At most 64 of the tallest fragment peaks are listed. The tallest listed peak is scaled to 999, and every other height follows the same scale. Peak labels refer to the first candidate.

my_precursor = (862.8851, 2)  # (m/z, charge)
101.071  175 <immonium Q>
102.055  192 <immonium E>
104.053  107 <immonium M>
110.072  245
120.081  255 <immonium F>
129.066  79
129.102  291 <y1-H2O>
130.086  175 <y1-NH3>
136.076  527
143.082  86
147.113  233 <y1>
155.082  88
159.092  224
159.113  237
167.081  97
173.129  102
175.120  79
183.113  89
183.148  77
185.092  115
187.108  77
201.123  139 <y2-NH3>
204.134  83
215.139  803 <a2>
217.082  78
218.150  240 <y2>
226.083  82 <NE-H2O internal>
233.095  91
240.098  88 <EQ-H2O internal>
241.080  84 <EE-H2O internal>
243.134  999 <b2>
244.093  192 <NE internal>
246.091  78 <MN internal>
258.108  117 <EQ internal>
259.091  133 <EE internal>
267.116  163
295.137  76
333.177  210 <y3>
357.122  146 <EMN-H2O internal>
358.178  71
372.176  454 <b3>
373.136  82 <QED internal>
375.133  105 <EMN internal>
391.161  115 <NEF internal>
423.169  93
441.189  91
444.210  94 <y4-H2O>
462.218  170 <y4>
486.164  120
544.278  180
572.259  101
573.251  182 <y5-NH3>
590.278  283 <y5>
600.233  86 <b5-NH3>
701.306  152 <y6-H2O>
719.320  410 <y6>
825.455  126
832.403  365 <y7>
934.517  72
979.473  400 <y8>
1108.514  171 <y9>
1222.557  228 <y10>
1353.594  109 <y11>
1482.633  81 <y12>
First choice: LEEMNEFLEQEDAK
Confidence in the match: 0.99
PTMs: none; Chemical formula: C73H113N17O29S; Calculated monoisotopic mass: 1723.7611 Da; Explained intensity: 70%; Backbone bonds with an ion: 12 of 13; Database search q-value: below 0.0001; Protein's organism: Drosophila melanogaster; Order not shown by the fragments: L1-E2

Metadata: The sample under study is from Drosophila melanogaster. The protein sample was treated with trypsin for digestion. The peptide ions were fragmented by HCD; the mass spectrometer was Q Exactive.